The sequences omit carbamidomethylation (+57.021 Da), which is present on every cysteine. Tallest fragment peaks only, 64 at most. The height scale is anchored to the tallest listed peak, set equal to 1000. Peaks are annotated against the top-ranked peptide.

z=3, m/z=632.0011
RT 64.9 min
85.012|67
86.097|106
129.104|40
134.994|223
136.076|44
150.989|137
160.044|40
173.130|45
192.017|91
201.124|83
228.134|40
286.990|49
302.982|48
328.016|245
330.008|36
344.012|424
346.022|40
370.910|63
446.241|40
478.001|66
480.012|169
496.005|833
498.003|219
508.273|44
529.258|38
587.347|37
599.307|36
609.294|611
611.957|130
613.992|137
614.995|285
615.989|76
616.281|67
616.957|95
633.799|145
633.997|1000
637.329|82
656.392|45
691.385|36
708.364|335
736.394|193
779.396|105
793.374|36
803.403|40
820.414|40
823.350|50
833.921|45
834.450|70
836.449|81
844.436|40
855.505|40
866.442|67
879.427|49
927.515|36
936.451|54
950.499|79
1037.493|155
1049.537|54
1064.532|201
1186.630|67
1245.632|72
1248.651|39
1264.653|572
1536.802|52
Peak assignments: {"y5": 609.29, "y6": 708.36, "immonium L/I": 86.10, "y7": 779.40, "y8": 866.44, "b12": 1186.63, "b6": 656.39, "immonium Y": 136.08, "y4": 446.24}
Peptide matches: {"LAKIETSLGDSAVYEAAR": 0.90}
PTMs: none | Chemical formula: C82H136N22O29 | Error: -1.5 ppm | Explained intensity: 17% | Bonds covered: 6 of 17

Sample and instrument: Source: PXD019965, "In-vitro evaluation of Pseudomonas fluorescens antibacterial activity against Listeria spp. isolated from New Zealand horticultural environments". The analysed material came from Pseudomonas fluorescens. The sample: material: cells; medium: BHI broth; time: 24 h growth; extract: whole-cell lysate, tryptic digest. Digestion of the proteins employed trypsin. Data were collected on TripleTOF 6600.